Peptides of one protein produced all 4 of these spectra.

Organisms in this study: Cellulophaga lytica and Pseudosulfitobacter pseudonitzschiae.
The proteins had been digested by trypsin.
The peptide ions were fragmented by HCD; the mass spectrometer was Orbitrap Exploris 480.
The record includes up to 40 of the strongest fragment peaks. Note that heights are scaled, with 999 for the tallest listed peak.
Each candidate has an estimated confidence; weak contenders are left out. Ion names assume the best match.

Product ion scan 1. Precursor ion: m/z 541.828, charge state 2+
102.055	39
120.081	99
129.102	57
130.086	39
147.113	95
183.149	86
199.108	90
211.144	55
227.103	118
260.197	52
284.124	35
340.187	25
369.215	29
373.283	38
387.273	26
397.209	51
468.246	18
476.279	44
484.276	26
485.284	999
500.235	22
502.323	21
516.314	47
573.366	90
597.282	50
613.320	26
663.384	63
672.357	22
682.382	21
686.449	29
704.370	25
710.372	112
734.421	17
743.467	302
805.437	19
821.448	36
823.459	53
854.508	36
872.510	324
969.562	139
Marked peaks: 147.113 y1, 260.197 y2, 373.283 y3, 502.323 y4, 573.366 y5, 686.449 y6, 743.467 y7, 872.510 y8, 969.562 y9, 485.284 y9^2, 211.144 b2, 340.187 b3, 397.209 b4, 710.372 b7, 823.459 b8, 129.102 y1-H2O, 130.086 y1-NH3, 476.279 y9-H2O^2, 183.149 a2, 369.215 a4, 682.382 a7, 199.108 int. PE-CO, 227.103 int. PE, 284.124 int. PEG, 468.246 int. PEGIA, 102.055 imm. E
Likeliest peptide: LPEGIAEIIK
Probability correct: 99%

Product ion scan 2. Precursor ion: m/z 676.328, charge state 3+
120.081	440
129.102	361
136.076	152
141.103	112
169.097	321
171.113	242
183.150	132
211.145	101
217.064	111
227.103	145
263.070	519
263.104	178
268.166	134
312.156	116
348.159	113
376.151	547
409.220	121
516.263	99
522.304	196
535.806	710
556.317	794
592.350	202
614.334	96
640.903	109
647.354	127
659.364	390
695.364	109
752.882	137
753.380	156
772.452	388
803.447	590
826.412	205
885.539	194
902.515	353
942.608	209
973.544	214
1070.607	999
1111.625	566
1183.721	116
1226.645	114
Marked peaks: 409.220 y3, 522.304 y4, 659.364 y5, 772.452 y6, 885.539 y7, 1111.625 y9, 556.317 y9^2, 1226.645 y10, 695.364 y11^2, 752.882 y12^2, 826.412 y13^2, 263.070 b2, 376.151 b3, 312.156 b3-CH4SO, 348.159 a3, 227.103 int. PE, 263.104 int. FD, 120.081 imm. F, 136.076 imm. Y, 753.380 y12^2 isotope
Likeliest peptide: M[+15.9949]DIFDYDPEILHIFSR
Probability correct: 99%

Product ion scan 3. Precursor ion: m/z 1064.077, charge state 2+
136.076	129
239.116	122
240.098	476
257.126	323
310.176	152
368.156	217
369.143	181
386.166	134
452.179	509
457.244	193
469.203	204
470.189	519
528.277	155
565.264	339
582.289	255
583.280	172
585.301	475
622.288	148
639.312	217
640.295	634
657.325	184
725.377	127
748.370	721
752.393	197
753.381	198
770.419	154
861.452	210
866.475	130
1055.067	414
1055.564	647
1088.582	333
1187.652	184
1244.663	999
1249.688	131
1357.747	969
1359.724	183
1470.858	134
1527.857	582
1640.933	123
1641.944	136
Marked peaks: 310.176 y2, 457.244 y3, 528.277 y4, 585.301 y5, 748.370 y6, 861.452 y7, 1088.582 y9, 1187.652 y10, 1244.663 y11, 1357.747 y12, 1470.858 y13, 1527.857 y14, 1640.933 y15, 257.126 b2, 386.166 b3, 657.325 b6, 770.419 b7, 239.116 b2-H2O, 240.098 b2-NH3, 368.156 b3-H2O, 369.143 b3-NH3, 469.203 b4-H2O, 470.189 b4-NH3, 582.289 b5-H2O, 583.280 b5-NH3, 639.312 b6-H2O, 640.295 b6-NH3, 752.393 b7-H2O, 753.381 b7-NH3, 866.475 b8-NH3, 1249.688 b12-NH3, 1055.067 parent-H2O^2, 1055.564 parent-NH3^2, 136.076 imm. Y, 1641.944 y15 isotope
Likeliest peptide: QQETLGILGVNLIYGAFYK
Probability correct: 99%

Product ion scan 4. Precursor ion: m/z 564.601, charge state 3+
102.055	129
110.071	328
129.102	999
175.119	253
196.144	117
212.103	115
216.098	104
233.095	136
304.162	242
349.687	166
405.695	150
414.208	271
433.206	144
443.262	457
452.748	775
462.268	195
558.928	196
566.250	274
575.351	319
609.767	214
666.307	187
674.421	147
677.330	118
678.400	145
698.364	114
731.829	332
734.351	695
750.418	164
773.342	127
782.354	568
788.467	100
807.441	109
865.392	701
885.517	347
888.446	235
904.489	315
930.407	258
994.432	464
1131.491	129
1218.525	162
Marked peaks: 175.119 y1, 304.162 y2, 433.206 y3, 677.330 y5, 734.351 y6, 865.392 y7, 994.432 y8, 1131.491 y9, 566.250 y9^2, 1218.525 y10, 609.767 y10^2, 666.307 y11^2, 731.829 y12^2, 782.354 y13^2, 698.364 b6, 349.687 b6^2, 414.208 b7^2, 773.342 y13-H2O^2, 405.695 b7-NH3^2, 558.928 parent-NH3^3, 233.095 int. TM, 102.055 imm. E, 110.071 imm. H
Likeliest peptide: KTMLSHEMGLMEER
Probability correct: 99%

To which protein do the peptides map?
Nicotinamide mononucleotide adenylyltransferase (Celly_2735, F0RAI9, Cellulophaga lytica).

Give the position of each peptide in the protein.
KTMLSHEMGLMEER (88-101), QQETLGILGVNLIYGAFYK (164-182), MDIFDYDPEILHIFSR (428-443), LPEGIAEIIK (460-469).

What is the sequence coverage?
Coverage 12% (59/481 residues).